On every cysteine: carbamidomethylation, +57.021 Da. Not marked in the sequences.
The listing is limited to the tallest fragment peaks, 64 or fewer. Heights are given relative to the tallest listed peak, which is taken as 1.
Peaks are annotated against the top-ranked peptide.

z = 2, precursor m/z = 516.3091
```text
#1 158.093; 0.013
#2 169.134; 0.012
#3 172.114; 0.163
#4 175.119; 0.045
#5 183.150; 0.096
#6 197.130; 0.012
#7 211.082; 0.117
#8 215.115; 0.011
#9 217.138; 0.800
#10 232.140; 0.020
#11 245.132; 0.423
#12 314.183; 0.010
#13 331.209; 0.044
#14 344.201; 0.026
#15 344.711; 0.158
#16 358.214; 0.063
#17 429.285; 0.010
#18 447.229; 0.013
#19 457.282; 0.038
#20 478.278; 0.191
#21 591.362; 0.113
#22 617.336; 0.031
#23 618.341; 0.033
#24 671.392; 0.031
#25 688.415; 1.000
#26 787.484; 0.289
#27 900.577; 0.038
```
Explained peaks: 158.093 y1-NH3+, 169.134 internal-VP-CO, 175.119 y1+, 197.130 internal-VP, 215.115 y2-NH3+, 217.138 a2+, 232.140 y2+, 245.132 b2+, 314.183 y3-NH3+, 331.209 y3+, 344.201 b3+, 344.711 y6++, 358.214 internal-PLF, 457.282 internal-VPLF, 478.278 y4+, 591.362 y5+, 671.392 y6-NH3+, 688.415 y6+, 787.484 y7+
Peptide call: MIVPLFVGR (confidence 0.99)
PTMs: none; Monoisotopic mass: 1030.5998 Da; Bond coverage: 7 of 8; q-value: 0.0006; Protein: Lon protease (lon, P0C113); Residues: 36-44; Neutral mass: 1030.604 Da; Residues whose order the peaks leave open: M1-I2

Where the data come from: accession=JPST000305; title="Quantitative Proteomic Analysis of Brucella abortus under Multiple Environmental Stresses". This one is from Brucella abortus. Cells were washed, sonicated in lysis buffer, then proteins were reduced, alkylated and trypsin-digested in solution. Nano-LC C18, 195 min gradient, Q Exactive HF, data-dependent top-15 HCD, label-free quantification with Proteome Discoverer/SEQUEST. Experimental condition: strain: 104-M; material: cells. Protease used: trypsin.